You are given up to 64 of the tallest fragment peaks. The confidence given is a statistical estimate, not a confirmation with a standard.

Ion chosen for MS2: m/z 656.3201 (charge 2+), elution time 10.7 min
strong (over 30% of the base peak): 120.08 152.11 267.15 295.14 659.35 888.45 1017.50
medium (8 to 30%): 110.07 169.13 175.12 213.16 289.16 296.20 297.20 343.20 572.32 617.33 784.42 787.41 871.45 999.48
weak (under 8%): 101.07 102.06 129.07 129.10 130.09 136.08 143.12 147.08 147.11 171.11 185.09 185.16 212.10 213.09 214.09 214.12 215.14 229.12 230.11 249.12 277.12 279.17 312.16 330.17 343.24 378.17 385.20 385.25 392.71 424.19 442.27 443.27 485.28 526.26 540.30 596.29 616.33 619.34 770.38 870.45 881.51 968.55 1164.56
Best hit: FFETQSSK(cr)GGR
Match confidence: 99%
Could also be: none
Mods: crotonylation on K8; Monoisotopic mass: 1310.6255 Da; Precursor error: +0.1 ppm; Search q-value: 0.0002; Protein: Protein YdgH (ydgH, P76177); Location: 227-237; Protein's organism: Escherichia coli; Precursor neutral mass: 1310.626 Da; Stretches of unproven order: none
Marked peaks: {"175.12": "y1", "289.16": "y3", "485.28": "y4", "572.32": "y5", "659.35": "y6", "787.41": "y7", "888.45": "y8", "1017.50": "y9", "1164.56": "y10", "295.14": "b2", "424.19": "b3", "770.38": "y7-NH3", "385.20": "y7-H2O^2+", "870.45": "y8-H2O", "999.48": "y9-H2O", "267.15": "a2", "212.10": "TQ-H2O internal", "230.11": "TQ internal", "249.12": "FE-CO internal", "277.12": "FE internal", "378.17": "FET internal", "101.07": "imm(Q)", "102.06": "imm(E)", "120.08": "imm(F)"}

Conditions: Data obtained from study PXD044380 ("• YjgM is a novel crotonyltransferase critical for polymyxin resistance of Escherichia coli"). Sample species: Escherichia coli. Experimental condition: material: whole-cell protein; genotype: wild type; extract: crotonyl-lysine peptide enrichment. Protein cleavage by trypsin. Spectra from Q Exactive, fragmentation method HCD.